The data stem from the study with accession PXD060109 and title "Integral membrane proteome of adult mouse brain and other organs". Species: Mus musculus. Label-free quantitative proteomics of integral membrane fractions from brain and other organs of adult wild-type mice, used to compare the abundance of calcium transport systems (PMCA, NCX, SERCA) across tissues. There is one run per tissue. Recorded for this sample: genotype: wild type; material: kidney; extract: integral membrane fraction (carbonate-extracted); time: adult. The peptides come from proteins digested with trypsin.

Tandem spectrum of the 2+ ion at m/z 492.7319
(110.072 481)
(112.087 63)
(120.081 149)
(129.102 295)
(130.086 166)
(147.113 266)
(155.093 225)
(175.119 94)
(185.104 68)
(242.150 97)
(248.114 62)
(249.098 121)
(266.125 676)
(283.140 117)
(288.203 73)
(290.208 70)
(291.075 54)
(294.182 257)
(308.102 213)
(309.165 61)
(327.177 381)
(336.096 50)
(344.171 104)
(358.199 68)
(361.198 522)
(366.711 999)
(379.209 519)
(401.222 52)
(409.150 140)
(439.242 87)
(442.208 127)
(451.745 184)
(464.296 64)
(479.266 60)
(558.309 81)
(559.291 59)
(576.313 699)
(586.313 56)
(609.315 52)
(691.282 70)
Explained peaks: R-17 immonium 112.087; F immonium 120.081; y(1)-18 129.102; y(1)-17 130.086; y(1) 147.113; int. PGQ 283.140; y(2) 294.182; y(6)-17^2 358.199; y(6)^2 366.711; b(3) 409.150; int. RPGQ 439.242; y(7)^2 442.208; y(4) 479.266; y(5)-17 559.291; y(5) 576.313; b(6) 691.282
Peptide candidates: {"TC[Trioxidation]RPGQFK": 0.90}
Modifications: trioxidation on C2; Elemental formula: C40H65N13O14S; Calculated monoisotopic mass: 983.4495 Da; Precursor error: -0.2 ppm; Share of listed intensity explained: 45%; From protein: Low-density lipoprotein receptor-related protein 2 (Lrp2, A2ARV4); Position in protein: 3636-3643; Taxon: Mus musculus